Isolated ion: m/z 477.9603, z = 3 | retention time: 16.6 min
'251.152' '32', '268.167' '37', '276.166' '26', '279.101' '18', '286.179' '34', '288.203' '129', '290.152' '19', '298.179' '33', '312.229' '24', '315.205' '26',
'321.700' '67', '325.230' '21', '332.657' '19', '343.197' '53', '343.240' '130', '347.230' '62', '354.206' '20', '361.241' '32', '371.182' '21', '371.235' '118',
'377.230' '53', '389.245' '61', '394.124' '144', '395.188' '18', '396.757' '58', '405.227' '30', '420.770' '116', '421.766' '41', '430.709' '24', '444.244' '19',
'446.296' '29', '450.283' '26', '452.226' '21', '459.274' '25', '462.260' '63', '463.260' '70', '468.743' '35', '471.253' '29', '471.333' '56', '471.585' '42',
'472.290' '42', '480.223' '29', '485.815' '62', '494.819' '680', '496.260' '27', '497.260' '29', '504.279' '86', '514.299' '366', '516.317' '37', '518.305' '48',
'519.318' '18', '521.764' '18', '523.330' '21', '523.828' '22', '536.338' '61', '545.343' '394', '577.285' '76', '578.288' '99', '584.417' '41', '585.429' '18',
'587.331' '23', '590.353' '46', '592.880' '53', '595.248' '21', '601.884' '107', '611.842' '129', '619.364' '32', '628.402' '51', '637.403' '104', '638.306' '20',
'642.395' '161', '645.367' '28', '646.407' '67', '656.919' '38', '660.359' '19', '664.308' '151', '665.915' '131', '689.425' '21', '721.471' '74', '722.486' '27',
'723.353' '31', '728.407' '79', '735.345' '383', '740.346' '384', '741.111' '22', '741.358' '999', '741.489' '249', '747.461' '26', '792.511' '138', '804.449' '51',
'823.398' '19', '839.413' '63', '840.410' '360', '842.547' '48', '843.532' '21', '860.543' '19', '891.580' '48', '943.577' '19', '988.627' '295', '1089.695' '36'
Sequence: TGALTPVAHLKPVK (high)
PTMs: none
Formula: C66H114N18O17
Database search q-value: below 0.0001
Protein match: DNA ligase (ligA, Q1D0P7)
Species: Myxococcus xanthus
Neutral mass: 1430.859 Da
Fragment matches: 494.82 [y9^2], 545.34 [y10^2], 988.63 [y9], 792.51 [y7], 665.92 [y13^2], 343.24 [y3], 601.88 [y11^2], 637.40 [y12^2], 721.47 [y6], 646.41 [internal PVAHLK], 536.34 [y10-18^2], 396.76 [y7^2], 471.33 [y4], 343.20 [b4], 592.88 [y11-18^2], 628.40 [y12-18^2], 891.58 [y8], 518.31 [internal PVAHL], 472.29 [p-17^3], 584.42 [y5], 656.92 [y13-18^2], 268.17 [internal PVA], 1089.70 [y10], 361.24 [y6^2], 405.23 [internal PVAH], 446.30 [y8^2], 315.21 [a4], 450.28 [internal AHLK], 444.24 [b5]

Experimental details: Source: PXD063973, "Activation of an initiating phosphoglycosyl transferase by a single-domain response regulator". The sample analysed here came from Myxococcus xanthus DK 1622. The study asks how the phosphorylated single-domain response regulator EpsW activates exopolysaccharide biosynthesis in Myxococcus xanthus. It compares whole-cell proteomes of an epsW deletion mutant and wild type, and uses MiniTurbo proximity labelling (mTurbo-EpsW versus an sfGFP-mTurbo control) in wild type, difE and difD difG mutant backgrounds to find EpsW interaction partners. Sample conditions: strain: DK1622 background; material: cells. Proteolysis: trypsin. Fragmentation by HCD; spectra measured on Orbitrap Exploris 480.